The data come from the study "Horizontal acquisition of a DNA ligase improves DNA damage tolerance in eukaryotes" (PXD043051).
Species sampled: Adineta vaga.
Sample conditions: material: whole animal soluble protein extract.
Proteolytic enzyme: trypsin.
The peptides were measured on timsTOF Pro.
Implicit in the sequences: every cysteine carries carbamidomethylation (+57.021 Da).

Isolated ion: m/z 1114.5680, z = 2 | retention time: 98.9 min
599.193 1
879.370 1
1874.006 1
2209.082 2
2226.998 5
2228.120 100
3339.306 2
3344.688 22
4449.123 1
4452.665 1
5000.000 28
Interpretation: (pyro)-QAGDEDLDESIKELVEITLK [toss-up, 60%]
Explained peaks: b6 = 599.193; y16 = 1874.006; p = 2228.120